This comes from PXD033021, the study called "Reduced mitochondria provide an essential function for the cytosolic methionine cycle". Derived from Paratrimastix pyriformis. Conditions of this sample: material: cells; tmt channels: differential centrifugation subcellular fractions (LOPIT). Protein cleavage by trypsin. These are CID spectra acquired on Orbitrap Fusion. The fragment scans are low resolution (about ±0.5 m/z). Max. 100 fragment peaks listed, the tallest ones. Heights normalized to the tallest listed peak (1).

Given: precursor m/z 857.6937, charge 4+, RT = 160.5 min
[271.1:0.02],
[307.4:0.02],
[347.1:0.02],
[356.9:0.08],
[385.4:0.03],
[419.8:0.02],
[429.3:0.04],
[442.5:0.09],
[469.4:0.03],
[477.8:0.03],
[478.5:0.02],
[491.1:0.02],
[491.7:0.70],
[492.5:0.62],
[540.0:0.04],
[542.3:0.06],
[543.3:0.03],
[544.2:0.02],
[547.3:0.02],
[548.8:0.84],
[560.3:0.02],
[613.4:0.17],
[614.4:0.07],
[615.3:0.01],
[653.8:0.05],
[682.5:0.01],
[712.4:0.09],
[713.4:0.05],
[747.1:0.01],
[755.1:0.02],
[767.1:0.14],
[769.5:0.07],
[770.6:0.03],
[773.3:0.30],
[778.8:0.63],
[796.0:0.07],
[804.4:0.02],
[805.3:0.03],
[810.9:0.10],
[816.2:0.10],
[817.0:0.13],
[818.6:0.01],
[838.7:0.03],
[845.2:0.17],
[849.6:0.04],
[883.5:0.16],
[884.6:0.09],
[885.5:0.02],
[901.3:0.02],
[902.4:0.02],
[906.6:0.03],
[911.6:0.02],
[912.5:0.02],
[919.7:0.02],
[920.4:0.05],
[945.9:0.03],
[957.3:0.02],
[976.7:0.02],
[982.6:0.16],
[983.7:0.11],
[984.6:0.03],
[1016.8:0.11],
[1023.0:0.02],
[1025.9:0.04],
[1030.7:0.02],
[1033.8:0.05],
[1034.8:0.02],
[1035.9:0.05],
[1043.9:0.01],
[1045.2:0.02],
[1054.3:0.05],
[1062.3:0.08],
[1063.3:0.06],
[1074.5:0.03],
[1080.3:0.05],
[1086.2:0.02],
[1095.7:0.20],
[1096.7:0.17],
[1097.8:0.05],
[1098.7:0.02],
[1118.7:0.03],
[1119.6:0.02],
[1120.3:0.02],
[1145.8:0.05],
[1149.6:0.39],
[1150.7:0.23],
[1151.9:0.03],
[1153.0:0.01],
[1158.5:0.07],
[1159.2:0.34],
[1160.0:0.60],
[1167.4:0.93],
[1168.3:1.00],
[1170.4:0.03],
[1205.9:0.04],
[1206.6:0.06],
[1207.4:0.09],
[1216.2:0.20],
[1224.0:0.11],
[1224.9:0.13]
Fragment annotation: 356.9 is b5 2+, 613.4 is b4, 614.4 is b4 iso1, 712.4 is b5, 713.4 is b5 iso1, 769.5 is b6, 770.6 is b6 iso1, 778.8 is y13 2+, 883.5 is b7, 884.6 is b7 iso1, 976.7 is y17 2+, 982.6 is b8, 983.7 is b8 iso1, 1062.3 is y19 2+, 1095.7 is b9, 1096.7 is b9 iso1, 1118.7 is y20 2+, 1167.4 is y21 2+, 1224.0 is y22 2+
Likeliest peptide: [TMT6plex]-AQLAVGNVLPIGNLPEGTIIC[Carbamidomethyl]NVEQNVGDR + a calcium ion in place of two protons (+37.947 Da) (site open) - highly likely
Species: Paratrimastix pyriformis
Neutral mass: 3426.746 Da